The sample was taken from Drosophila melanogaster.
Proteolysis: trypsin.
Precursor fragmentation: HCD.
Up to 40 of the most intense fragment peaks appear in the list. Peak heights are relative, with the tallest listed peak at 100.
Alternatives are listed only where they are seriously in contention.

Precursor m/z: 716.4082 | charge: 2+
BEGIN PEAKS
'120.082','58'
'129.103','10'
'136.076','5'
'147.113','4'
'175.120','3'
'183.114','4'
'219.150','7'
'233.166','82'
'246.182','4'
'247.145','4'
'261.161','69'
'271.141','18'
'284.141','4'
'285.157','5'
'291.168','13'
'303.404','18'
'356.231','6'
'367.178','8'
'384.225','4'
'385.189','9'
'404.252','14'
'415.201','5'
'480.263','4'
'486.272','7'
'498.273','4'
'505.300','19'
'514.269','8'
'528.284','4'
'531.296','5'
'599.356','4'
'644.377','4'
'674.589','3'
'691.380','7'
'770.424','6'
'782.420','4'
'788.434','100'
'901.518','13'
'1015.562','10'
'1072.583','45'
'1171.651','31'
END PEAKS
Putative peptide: LFVGNLPWTIGSK
Probability correct: 0.99
PTMs: none; Calculated monoisotopic mass: 1430.7922 Da; Explained intensity: 89%; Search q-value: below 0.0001; Observed mass: 1430.802 Da; Residues the ladder does not order: L1-F2, G11-S12
Assigned peaks: {"120.08": "immonium F", "129.10": "y1-H2O", "147.11": "y1", "219.15": "internal FV-CO", "233.17": "a2", "247.15": "internal FV", "261.16": "b2", "271.14": "internal VGN", "284.14": "internal PW", "285.16": "internal GNL", "291.17": "y3", "367.18": "internal PWT-H2O", "384.23": "internal VGNL", "385.19": "internal PWT", "404.25": "y4", "498.27": "internal LPWT", "505.30": "y5", "514.27": "b5-NH3", "528.28": "y10-NH3(2+)", "531.30": "b5", "644.38": "b6", "691.38": "y6", "770.42": "y7-H2O", "788.43": "y7", "901.52": "y8", "1015.56": "y9", "1072.58": "y10", "1171.65": "y11"}